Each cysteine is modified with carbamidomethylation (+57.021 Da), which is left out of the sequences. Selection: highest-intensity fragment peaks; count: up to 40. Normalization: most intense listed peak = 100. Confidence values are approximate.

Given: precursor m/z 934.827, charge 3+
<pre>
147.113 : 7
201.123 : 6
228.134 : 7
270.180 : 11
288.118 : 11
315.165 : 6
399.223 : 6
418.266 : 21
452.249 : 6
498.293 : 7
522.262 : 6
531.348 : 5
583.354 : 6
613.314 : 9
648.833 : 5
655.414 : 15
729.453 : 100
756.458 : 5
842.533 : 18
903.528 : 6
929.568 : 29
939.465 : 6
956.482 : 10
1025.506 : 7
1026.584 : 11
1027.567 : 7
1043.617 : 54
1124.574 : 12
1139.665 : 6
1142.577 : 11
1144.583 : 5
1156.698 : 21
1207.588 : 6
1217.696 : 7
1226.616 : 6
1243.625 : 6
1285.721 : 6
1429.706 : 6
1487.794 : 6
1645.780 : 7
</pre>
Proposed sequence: VGLLDCALNSVTADSEINSLPTISALK as its M+1 isotope, probability 90%
PTMs: only the fixed ones
Elemental formula: C120H205N31O43S
Monoisotopic mass: 2800.4528 Da
Backbone bonds with an ion: 16 of 26
Taxon: Homo sapiens
Measured neutral mass: 2801.459 Da (M+1 peak)
Stretches of unproven order: V1-L3, L4-D5, C6-N9, S10-V11, P21-T22, S24-L26
Ion assignments:
147.113	y1
201.123	y4-NH3^2+
228.134	int(LN)
270.180	b3
288.118	int(TAD)
315.165	int(LNS)
399.223	int(GLLD)
418.266	y4
498.293	b5
531.348	y5
729.453	y7
842.533	y8
929.568	y9
939.465	b9-NH3
956.482	b9
1025.506	b10-H2O
1026.584	y10-NH3
1043.617	y10
1124.574	b11-H2O
1139.665	y11-NH3
1142.577	b11
1156.698	y11
1226.616	b12-NH3
1243.625	b12
1285.721	y12
1429.706	b14
1487.794	y14
1645.780	b16

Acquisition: Material from Homo sapiens was analysed. Sample details: strain: NB4; material: cells; medium: RPMI-1640; method: label-free nanoLC-MS/MS, Q Exactive, Top10 HCD. The proteins underwent trypsin digestion. How were the ions fragmented? By HCD.